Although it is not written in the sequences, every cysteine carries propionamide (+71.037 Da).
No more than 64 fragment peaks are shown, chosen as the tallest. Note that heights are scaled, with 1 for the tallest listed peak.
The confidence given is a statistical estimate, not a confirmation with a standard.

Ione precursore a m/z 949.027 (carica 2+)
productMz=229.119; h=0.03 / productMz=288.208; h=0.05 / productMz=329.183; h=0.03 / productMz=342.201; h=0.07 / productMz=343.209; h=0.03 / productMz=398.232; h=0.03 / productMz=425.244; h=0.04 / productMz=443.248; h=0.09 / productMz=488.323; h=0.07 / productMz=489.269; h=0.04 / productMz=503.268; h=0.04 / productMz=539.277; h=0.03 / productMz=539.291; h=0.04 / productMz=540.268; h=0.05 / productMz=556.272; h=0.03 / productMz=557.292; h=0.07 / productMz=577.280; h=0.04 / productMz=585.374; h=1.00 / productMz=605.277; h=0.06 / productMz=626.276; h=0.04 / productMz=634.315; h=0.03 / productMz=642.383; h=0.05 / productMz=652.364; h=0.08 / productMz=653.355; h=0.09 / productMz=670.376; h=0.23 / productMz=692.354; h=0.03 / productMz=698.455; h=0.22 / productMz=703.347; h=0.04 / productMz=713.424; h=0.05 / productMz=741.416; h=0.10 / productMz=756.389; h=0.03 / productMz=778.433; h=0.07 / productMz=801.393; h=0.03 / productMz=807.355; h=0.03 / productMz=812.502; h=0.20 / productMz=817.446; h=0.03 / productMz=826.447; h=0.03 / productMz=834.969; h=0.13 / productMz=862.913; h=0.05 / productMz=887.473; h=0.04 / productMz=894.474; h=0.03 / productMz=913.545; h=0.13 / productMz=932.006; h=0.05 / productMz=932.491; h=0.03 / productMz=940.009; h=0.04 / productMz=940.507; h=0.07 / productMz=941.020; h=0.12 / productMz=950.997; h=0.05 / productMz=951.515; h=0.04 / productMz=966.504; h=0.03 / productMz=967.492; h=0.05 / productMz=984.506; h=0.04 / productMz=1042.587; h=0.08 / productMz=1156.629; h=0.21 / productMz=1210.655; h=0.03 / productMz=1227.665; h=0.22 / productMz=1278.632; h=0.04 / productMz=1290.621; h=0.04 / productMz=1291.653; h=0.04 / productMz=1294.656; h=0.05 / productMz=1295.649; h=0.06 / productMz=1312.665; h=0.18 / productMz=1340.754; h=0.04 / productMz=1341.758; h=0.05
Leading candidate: EVLTNLANETNIPTVLR (confident, 99%)
Modified residues: none; Elemental formula: C82H141N23O28; Intensity explained: 77%; Cleavages seen: 13 of 16; Protein: AP-3 complex subunit beta-2 (AP3B2, Q13367); Location: 396-412; Taxon: Homo sapiens; Neutral mass: 1896.039 Da; Stretches of unproven order: E1-V2, T14-V15, L16-R17
Ion assignments:
229.119 → b2
288.208 → y2
329.183 → int(LTN)
342.201 → b3
425.244 → b4-H2O
443.248 → b4
488.323 → y4
539.277 → b5-H2O
540.268 → b5-NH3
557.292 → b5
585.374 → y5
642.383 → a6
652.364 → b6-H2O
653.355 → b6-NH3
670.376 → b6
698.455 → y6
713.424 → a7
741.416 → b7
778.433 → y14 2+
812.502 → y7
826.447 → y15-NH3 2+
834.969 → y15 2+
913.545 → y8
940.009 → precursor-H2O 2+
940.507 → precursor-NH3 2+
966.504 → b9-H2O
984.506 → b9
1042.587 → y9
1156.629 → y10
1210.655 → y11-NH3
1227.665 → y11
1294.656 → b12-H2O
1295.649 → b12-NH3
1312.665 → b12
1340.754 → y12
1341.758 → y12 isotope

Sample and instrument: Sample organism: Homo sapiens. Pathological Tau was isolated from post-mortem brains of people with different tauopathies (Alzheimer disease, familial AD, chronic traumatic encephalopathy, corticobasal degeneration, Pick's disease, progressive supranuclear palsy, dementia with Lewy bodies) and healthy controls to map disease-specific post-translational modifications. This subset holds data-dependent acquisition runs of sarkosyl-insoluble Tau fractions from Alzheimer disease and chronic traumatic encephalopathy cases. The sample: material: cerebral cortex; clinical group: chronic traumatic encephalopathy; extract: sarkosyl-insoluble fraction. Enzymatic digestion was performed using trypsin. Mass spectrometer: timsTOF Pro.